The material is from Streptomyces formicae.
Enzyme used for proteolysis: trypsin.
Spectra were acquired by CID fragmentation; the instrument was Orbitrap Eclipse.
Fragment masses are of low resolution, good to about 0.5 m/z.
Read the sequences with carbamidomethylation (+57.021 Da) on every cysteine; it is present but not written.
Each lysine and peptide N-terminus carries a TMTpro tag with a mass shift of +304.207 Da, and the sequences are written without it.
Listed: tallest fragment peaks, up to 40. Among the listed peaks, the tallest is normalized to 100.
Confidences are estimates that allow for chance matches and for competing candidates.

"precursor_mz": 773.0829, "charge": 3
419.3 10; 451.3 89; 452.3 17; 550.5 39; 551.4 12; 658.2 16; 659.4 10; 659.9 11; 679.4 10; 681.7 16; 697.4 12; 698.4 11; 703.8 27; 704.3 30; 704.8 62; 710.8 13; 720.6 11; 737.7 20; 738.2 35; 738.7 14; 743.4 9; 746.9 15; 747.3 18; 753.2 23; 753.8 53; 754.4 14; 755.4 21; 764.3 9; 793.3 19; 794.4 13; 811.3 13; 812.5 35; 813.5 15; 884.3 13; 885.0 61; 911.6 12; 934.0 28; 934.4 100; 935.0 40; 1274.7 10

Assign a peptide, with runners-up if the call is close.
NPYNPSAETGAVDFVK (very high, 99%)

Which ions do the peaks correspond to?
451.3 (y1), 550.5 (y2), 697.4 (y3), 812.5 (y4), 911.6 (y5), 419.3 (b1), 679.4 (b3), 793.3 (b4), 704.3 (b11++), 753.8 (b12++), 884.3 (b14++), 934.4 (b15++), 452.3 (y1 iso1), 551.4 (y2 iso1), 813.5 (y4 iso1)

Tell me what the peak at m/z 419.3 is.
Ion b1 is the peak at m/z 419.3: the first residue (N), charge 1+.